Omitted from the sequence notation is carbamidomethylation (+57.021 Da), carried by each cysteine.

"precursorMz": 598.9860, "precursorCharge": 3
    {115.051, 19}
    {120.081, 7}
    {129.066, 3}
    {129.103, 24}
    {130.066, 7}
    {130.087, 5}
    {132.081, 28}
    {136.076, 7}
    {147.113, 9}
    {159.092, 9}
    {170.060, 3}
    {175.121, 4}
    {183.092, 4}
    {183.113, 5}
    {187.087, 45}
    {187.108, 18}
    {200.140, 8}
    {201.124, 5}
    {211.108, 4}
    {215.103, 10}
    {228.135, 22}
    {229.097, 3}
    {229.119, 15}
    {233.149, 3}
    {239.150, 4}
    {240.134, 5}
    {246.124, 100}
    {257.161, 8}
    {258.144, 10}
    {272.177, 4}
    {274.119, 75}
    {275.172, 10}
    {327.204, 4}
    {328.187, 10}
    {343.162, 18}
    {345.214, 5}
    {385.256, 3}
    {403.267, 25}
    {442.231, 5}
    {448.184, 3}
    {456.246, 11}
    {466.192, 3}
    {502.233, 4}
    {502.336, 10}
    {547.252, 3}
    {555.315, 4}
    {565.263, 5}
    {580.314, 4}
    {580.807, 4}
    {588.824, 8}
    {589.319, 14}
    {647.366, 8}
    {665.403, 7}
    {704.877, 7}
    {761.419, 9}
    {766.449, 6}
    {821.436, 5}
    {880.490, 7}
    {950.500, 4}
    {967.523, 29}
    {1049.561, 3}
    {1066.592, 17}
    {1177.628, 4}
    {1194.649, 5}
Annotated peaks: [(147.113, "y1"), (275.172, "y2"), (403.267, "y3"), (502.336, "y4"), (665.403, "y5"), (766.449, "y6"), (880.490, "y7"), (967.523, "y8"), (1066.592, "y9"), (1194.649, "y10"), (647.366, "y11++"), (704.877, "y12++"), (761.419, "y13++"), (274.119, "b2"), (502.233, "b4"), (129.103, "y1-H2O"), (130.087, "y1-NH3"), (257.161, "y2-H2O"), (258.144, "y2-NH3"), (385.256, "y3-H2O"), (950.500, "y8-NH3"), (1049.561, "y9-NH3"), (1177.628, "y10-NH3"), (588.824, "y10-H2O++"), (589.319, "y10-NH3++"), (246.124, "a2"), (187.108, "int. VS"), (200.140, "int. VQ-CO"), (201.124, "int. LD-CO"), (215.103, "int. DV"), (228.135, "int. VQ"), (229.119, "int. LD"), (327.204, "int. VQV"), (328.187, "int. LDV"), (343.162, "int. DVQ"), (442.231, "int. DVQV"), (456.246, "int. LDVQ"), (466.192, "int. SNTY"), (136.076, "imm. Y"), (159.092, "imm. W")]
Best hit: SWLDVQVSNTYVKQK
Confidence in the match: almost certain, 99%
Alternative assignments: none close
Calculated mass: 1793.9312 Da; Error: +2.8 ppm; Backbone bonds with an ion: 13 of 14; Observed mass: 1793.936 Da; Order taken from the database: S1-W2

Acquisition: Recorded for this sample: run type: standard. Fragmentation used: HCD. These are synthetic peptides, not a digest.